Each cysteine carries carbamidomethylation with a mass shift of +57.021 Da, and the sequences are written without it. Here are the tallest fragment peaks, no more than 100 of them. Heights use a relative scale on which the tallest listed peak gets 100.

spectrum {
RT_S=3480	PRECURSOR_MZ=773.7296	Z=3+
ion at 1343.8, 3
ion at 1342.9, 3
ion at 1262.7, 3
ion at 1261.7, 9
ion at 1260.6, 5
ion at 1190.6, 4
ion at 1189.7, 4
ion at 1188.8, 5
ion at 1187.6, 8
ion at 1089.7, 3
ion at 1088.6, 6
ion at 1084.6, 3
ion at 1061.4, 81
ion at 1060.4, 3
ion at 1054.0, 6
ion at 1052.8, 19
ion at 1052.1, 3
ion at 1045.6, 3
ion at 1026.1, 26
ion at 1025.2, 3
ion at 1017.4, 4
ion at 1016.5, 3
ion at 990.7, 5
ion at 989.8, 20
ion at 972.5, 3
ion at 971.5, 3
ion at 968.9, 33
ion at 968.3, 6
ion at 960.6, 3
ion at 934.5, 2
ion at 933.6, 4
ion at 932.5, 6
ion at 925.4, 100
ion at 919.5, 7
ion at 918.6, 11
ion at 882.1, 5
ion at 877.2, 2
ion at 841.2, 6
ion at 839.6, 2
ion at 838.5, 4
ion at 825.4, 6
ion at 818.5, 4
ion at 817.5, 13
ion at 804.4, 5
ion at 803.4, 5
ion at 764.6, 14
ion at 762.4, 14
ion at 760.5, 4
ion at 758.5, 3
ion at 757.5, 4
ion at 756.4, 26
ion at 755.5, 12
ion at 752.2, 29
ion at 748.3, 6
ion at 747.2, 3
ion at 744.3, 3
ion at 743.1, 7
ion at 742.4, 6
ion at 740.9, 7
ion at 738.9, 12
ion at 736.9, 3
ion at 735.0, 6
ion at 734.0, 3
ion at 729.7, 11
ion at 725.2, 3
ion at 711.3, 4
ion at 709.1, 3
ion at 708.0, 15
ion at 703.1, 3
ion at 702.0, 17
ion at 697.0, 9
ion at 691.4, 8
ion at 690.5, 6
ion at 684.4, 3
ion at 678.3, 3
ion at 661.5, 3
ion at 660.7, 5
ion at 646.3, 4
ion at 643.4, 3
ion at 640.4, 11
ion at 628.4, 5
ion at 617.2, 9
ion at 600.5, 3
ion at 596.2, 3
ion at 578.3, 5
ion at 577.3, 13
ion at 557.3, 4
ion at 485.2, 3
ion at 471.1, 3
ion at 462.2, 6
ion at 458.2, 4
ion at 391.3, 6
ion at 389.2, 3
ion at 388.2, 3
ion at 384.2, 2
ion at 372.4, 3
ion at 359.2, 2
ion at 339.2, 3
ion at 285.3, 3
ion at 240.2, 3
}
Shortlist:
1) VVANSPANADYQERFNPSVLK | 0.99
Modifications: none | Monoisotopic mass: 2318.1655 Da | Error: +0.6 ppm | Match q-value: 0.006 | Stretches of unproven order: A3-N4, P6-E13, F15-S18, V19-K21
Explained peaks:
359.2,y3
384.2,b4
617.2,y16^3
708.0,y19^3
804.4,y7
925.4,y16^2
960.6,y8
968.9,y17^2
1061.4,y19^2

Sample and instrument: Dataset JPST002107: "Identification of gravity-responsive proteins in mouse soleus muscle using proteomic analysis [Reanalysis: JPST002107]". The material is from Mus musculus. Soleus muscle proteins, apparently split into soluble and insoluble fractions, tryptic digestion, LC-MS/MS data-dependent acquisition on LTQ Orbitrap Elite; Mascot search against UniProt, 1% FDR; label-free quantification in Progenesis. Protease: trypsin. Acquisition was done on LTQ Orbitrap Elite. Expect fragment mass errors of up to 0.5 m/z.